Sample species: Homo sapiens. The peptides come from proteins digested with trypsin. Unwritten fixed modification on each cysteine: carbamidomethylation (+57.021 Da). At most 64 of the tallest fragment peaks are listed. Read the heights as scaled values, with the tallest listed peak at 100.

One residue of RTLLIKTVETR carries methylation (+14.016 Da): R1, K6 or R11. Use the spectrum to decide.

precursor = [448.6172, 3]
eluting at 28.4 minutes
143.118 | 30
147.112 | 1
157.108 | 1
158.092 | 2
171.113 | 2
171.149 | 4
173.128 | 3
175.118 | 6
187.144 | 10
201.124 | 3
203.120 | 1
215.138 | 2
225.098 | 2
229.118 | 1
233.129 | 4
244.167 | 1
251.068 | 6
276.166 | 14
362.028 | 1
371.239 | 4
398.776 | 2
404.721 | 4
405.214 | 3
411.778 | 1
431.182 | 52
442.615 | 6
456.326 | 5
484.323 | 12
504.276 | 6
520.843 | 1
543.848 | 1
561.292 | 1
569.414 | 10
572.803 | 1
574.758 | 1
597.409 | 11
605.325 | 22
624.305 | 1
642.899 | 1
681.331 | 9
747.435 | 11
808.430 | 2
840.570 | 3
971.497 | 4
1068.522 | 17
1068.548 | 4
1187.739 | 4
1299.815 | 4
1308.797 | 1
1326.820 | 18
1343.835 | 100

Site = K6; peptide = RTLLIK[+14.0157]TVETR. Ion evidence (b4 at 484.323, b5 at 597.409 and y6 at 747.435) fits K6, not R1. The modification must be on K6, not on R11, to fit y2 at 276.166, y4 at 504.276 and y5 at 605.325.

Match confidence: 90%
Peaks accounted for: 175.118 (y1); 276.166 (y2); 405.214 (y3); 504.276 (y4); 605.325 (y5); 747.435 (y6); 543.848 (y9(2+)); 1187.739 (y10); 371.239 (b3); 484.323 (b4); 597.409 (b5); 840.570 (b7); 157.108 (y1-H2O); 158.092 (y1-NH3); 411.778 (b7-H2O(2+)); 456.326 (a4); 569.414 (a5); 442.615 (p-H2O(3+)); 1343.835 (p)